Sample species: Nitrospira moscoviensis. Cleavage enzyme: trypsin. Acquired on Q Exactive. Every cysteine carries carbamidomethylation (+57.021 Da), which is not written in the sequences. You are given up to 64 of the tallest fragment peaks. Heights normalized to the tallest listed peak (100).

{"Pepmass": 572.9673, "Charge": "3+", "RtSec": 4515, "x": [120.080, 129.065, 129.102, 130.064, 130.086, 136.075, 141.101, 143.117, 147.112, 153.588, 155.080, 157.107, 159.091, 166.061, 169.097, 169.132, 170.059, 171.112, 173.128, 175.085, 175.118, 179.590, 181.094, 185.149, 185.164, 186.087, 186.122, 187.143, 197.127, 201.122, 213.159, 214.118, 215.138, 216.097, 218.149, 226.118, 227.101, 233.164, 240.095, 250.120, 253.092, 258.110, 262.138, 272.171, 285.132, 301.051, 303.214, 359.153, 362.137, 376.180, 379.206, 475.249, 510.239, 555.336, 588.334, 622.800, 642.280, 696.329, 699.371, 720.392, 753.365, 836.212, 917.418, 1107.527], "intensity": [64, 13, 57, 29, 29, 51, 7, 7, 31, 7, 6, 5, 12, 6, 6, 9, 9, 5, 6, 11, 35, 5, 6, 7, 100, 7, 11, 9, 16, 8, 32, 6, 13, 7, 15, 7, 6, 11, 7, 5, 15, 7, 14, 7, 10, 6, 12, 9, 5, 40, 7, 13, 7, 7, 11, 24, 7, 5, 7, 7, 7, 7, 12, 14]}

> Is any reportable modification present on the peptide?
No, there is none to report.

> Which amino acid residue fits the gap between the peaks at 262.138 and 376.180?
A difference of 114.042 is observed; it matches asparagine (N), residue mass 114.043.

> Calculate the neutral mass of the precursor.
First m/z − 1.00728, then × 3: 1715.880 Da.

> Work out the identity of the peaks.
147.11 y1 +K, 262.14 y2 +D, 376.18 y3 +N, 475.25 y4 +V, 588.33 y5 +L, 1107.53 y9, 622.80 y10^2 +H, 696.33 y11^2 +F, 213.16 b2 +LV, 129.10 y1-18, 130.09 y1-17, 359.15 y3-17, 179.59 y3-18^2, 699.37 y6-17, 185.16 a2, 186.12 internal VN-28, 214.12 internal VN, 253.09 internal HD, 285.13 internal FH, 120.08 immonium F

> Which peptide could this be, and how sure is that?
LVLFHDEFQLVNDK
Confidence: near certain
Other contenders: -

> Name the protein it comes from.
histidine kinase (NITMOv2_2232, A0A0K2GCH3), residues 136 to 149.